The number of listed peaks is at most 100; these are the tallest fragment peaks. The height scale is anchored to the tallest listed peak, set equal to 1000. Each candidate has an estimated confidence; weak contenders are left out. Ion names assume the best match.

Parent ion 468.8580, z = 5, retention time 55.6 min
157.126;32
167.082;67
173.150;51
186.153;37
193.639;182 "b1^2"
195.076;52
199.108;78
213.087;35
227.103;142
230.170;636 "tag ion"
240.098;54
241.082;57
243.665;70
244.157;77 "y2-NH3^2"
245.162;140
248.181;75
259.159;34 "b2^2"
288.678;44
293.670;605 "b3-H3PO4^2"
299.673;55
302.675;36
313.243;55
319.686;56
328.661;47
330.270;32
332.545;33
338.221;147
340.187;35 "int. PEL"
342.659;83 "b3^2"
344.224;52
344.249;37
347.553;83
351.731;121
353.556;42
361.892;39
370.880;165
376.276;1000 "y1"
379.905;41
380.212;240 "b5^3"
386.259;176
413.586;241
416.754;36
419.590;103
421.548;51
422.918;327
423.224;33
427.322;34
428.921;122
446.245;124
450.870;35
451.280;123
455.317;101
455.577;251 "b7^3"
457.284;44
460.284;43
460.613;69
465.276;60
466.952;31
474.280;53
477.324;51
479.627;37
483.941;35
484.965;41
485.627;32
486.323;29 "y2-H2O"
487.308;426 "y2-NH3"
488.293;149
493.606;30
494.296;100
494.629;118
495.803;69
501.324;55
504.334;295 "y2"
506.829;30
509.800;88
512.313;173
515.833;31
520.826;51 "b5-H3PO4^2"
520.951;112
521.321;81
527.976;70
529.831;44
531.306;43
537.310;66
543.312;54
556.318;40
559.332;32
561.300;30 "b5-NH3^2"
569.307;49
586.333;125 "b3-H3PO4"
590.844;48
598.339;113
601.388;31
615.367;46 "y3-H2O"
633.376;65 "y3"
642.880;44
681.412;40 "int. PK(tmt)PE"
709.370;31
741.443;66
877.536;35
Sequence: (tmt)-RMS(ph)PK(tmt)PELTEEQK(tmt), probability 80%; alternatively (tmt)-RMSPK(tmt)PELT(ph)EEQK(tmt), probability 15%
Too few site-determining ions to place the modification firmly.
Protein match: Centrin-2 (CETN2, P41208) | Protein positions: 18-30 | Species: Homo sapiens

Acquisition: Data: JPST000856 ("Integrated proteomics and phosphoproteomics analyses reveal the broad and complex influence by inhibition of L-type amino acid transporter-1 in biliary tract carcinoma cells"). The sample was prepared from Homo sapiens. Recorded for this sample: strain: HuCCT1; material: biliary tract cancer cells; extract: IMAC phosphopeptide enrichment. The proteins underwent trypsin digestion. Which instrument? Q Exactive.